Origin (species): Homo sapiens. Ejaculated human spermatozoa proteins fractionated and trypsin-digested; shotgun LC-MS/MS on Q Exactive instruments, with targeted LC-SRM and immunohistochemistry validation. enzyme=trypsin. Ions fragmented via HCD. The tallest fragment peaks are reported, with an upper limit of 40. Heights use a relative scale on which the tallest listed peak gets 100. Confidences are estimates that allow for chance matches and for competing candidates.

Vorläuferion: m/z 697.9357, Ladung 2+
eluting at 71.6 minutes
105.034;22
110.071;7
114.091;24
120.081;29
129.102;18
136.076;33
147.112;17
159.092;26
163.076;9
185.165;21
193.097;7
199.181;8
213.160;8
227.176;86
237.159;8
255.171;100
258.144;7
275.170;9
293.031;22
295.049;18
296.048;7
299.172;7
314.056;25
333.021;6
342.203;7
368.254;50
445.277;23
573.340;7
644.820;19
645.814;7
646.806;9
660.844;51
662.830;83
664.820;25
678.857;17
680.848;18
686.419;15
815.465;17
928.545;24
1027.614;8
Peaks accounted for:
114.09 → a1
129.10 → y1-H2O
147.11 → y1
185.17 → int. LV-CO
213.16 → int. LV
227.18 → a2
237.16 → b2-H2O
255.17 → b2
258.14 → y2-NH3
275.17 → y2
299.17 → int. LQG
342.20 → int. VLE
368.25 → b3
445.28 → y4
573.34 → y5
686.42 → y6
815.47 → y7
928.55 → y8
1027.61 → y9
Suggested sequence: (ac)-VLLVLELQGLQK
How sure: 99%
Modifications: acetylation on the N-terminus; Molecular formula: C65H115N15O18; Monoisotopic mass: 1393.8545 Da; Matched intensity: 51%; Bond coverage: 9 of 11; From protein: Neutral alpha-glucosidase AB (GANAB, Q14697); Species: Homo sapiens; Stretches of unproven order: V1-L2, G9-L10